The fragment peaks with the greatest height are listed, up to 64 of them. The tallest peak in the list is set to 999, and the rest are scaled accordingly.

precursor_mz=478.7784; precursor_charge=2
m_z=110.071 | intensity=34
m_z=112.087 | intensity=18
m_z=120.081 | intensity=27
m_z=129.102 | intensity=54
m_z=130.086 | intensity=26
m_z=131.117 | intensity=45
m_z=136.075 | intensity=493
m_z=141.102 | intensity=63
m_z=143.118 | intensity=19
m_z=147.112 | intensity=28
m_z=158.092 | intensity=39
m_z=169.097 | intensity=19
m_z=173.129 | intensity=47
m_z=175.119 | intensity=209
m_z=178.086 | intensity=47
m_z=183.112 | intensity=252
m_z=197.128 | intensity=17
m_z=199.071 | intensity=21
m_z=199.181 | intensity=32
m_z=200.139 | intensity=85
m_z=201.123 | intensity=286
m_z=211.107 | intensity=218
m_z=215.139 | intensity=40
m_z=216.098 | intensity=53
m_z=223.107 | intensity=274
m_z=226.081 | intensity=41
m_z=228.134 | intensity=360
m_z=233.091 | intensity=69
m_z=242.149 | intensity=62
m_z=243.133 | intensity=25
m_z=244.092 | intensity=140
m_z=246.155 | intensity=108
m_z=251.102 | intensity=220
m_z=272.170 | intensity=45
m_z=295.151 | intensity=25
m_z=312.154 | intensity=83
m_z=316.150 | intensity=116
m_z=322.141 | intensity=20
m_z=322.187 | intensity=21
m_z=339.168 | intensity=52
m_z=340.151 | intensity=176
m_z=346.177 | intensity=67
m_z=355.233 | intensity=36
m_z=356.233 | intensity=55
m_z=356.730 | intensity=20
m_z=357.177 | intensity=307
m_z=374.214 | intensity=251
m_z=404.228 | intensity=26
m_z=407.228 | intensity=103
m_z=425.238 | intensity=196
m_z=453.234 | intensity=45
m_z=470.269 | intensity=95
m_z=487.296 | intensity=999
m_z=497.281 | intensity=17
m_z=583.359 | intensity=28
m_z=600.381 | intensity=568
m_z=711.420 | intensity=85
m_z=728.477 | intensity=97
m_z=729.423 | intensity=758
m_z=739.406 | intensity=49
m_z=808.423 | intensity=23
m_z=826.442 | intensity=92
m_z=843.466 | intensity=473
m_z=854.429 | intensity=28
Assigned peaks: 175.119 (y1 +R); 246.155 (y2 +A); 374.214 (y3 +Q); 487.296 (y4 +L); 600.381 (y5 +I); 729.423 (y6 +E); 843.466 (y7 +N); 228.134 (b2 +LN); 357.177 (b3 +E); 158.092 (y1-NH3); 583.359 (y5-NH3); 826.442 (y7-NH3); 211.107 (b2-NH3); 339.168 (b3-H2O); 340.151 (b3-NH3); 453.234 (b4-NH3); 200.139 (a2); 215.139 (internal-EI-CO); 216.098 (internal-NE-CO); 226.081 (internal-NE-H2O); 242.149 (internal-LQ); 243.133 (internal-EI); 244.092 (internal-NE); 355.233 (internal-ILQ); 112.087 (imm. R-NH3)
Leading candidate: LNEILQAR [99%]
Mods: none
Chemical formula: C41H73N13O13
Monoisotopic mass: 955.5451 Da
Precursor error: -3.0 ppm
Explained intensity: 61%
Neutral mass: 955.542 Da
Stretches of unproven order: none

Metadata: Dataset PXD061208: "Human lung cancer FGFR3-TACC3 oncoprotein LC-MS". Taxon: Homo sapiens. Sample details: strain: A549; material: cell lysate immunoprecipitate; genotype: FGFR3 overexpression; extract: anti-FLAG immunoprecipitation. Proteins were proteolysed with trypsin. Acquisition details: instrument Orbitrap Exploris 480, fragmentation HCD.